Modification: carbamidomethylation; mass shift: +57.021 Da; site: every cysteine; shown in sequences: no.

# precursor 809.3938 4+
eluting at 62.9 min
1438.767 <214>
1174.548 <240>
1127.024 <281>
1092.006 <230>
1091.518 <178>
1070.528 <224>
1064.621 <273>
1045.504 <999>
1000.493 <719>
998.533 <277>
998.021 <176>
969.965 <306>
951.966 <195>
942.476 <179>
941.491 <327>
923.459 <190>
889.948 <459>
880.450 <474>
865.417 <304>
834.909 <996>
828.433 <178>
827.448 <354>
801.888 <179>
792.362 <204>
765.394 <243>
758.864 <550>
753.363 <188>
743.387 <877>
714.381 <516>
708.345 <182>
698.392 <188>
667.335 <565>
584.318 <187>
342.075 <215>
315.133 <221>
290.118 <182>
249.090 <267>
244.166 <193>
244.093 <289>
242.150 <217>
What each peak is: 743.387 [y7+]; 880.450 [y8+]; 708.345 [y13++]; 758.864 [y14++]; 865.417 [y16++]; 827.448 [b7+]; 941.491 [b8+]; 1070.528 [b9+]; 753.363 [b13++]; 923.459 [b8-H2O+]; 315.133 [int(NEA)]
Best match: ERPISMINEASNYNVTSDYAVHPMSPVGR
How sure: probable
Chemical formula: C138H216N40O46S2
Calculated monoisotopic mass: 3233.5234 Da
Precursor error: +7.0 ppm
Share of listed intensity explained: 29%
Bonds covered: 8 of 28
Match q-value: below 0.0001
Protein: Pleckstrin homology domain-containing family A member 5 (PLEKHA5, Q9HAU0)
Location: 116-144
Species: Homo sapiens

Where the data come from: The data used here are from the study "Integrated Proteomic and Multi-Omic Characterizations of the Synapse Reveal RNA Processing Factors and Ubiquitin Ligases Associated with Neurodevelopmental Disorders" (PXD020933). The study's record names Homo sapiens and Mus musculus. Conditions of this sample: strain: hiPSC-derived induced neurons; material: induced neurons; time: 3 weeks; extract: postsynaptic density fraction. Enzymatic digestion was performed using trypsin. For these measurements the instrument was Q Exactive and fragmentation was done by HCD.